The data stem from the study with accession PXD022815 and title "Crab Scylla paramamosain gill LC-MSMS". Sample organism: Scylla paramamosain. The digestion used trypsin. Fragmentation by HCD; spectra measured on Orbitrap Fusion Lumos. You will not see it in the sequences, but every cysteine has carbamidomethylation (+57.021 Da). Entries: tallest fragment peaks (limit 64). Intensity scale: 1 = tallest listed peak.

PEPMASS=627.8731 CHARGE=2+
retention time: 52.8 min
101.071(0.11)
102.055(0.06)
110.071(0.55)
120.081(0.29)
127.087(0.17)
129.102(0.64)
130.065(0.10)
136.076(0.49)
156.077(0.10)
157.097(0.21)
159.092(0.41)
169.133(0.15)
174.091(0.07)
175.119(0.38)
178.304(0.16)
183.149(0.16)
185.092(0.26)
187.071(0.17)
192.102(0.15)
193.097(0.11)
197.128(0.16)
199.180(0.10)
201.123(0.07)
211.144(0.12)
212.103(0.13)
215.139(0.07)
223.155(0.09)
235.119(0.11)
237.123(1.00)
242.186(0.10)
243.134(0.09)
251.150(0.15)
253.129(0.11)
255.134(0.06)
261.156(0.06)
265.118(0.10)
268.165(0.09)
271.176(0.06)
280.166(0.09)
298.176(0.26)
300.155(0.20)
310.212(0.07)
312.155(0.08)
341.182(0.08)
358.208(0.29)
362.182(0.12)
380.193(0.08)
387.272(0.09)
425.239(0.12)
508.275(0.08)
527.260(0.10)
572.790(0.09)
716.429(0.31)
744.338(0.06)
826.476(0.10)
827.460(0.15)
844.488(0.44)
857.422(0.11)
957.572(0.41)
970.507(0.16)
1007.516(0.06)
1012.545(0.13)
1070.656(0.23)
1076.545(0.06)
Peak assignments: y1 (175.119) | y3 (387.272) | y6 (716.429) | y7 (844.488) | y8 (957.572) | y9 (1070.656) | b2 (185.092) | b3 (298.176) | y2-NH3 (271.176) | y7-H2O (826.476) | y7-NH3 (827.460) | b3-H2O (280.166) | a2 (157.097) | imm. Q (101.071) | imm. E (102.055)
Possible identities: {"SPLLQSIEVLR": "very strong, 99%"}
PTMs: none; Monoisotopic mass: 1253.7343 Da; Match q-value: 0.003; Species: Scylla paramamosain; Peptide ends: one end was not made by the enzyme; Order not shown by the fragments: S1-P2, S6-E8, V9-L10